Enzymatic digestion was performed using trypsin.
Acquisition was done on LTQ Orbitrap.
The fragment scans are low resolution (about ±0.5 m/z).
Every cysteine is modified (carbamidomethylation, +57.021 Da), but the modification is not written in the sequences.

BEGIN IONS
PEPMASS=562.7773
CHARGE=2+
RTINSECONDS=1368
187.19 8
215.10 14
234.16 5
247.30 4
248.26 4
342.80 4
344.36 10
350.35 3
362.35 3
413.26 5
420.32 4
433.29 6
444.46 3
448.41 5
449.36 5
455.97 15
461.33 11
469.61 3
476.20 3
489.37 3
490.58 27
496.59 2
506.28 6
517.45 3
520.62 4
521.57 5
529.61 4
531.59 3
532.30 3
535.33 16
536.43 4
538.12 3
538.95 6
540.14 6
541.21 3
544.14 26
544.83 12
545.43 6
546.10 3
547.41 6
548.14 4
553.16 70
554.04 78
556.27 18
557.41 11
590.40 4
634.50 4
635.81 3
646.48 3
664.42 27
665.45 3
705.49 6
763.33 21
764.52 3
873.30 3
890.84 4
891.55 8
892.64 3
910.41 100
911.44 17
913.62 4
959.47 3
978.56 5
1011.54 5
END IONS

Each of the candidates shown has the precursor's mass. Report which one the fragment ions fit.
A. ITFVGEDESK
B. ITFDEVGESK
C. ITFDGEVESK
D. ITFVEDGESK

Best fit: D
Ion types: b and y; matched: 12 for A, 12 for B, 10 for C and 16 for D.

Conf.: 99%
Fragment assignments: 234.16 [y2], 420.32 [y4], 535.33 [y5], 664.42 [y6], 763.33 [y7], 910.41 [y8], 455.97 [y8++], 1011.54 [y9], 215.10 [b2], 362.35 [b3], 461.33 [b4], 590.40 [b5], 705.49 [b6], 891.55 [b8], 978.56 [b9], 344.36 [b3-H2O], 187.19 [a2], 433.29 [a4], 554.04 [p-H2O++], 536.43 [y5 iso1], 665.45 [y6 iso1], 764.52 [y7 iso1], 892.64 [b8 iso1], 911.44 [y8 iso1]